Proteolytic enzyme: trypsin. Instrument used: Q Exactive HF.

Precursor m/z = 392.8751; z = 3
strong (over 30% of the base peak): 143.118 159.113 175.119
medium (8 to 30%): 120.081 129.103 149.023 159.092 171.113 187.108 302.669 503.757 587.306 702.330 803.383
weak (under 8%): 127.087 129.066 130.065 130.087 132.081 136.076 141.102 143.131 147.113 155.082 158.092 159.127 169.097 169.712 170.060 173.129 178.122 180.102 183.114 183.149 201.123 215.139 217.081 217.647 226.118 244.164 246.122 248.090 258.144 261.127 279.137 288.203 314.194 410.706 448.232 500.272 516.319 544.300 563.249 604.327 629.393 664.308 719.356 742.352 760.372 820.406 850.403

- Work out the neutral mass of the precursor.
  Using (m/z − 1.00728) × 3, the mass is 1175.603 Da.

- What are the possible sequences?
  {"GISVTDSWRR": "secure, 99%"}

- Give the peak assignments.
  y1 = 175.12; y4 = 604.33; y4 2+ = 302.67; y5 = 719.36; y6 = 820.41; y6 2+ = 410.71; y8 2+ = 503.76; b2 = 171.11; b3 = 258.14; y1-NH3 = 158.09; y2-NH3 = 314.19; y3-NH3 = 500.27; y4-NH3 = 587.31; y5-NH3 = 702.33; y6-NH3 = 803.38; a2 = 143.12; int. SV-CO = 159.11; int. SV-H2O = 169.10; int. IS-CO = 173.13; int. IS-H2O = 183.11; int. SV = 187.11; int. IS = 201.12; int. TD = 217.08; imm. W = 159.09

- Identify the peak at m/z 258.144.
  At m/z 258.144: b3, corresponding to the first 3 residues (GIS), charge 1+.

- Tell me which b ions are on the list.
  b2 and b3.

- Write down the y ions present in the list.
  y1, y4, y5, y6 and y8.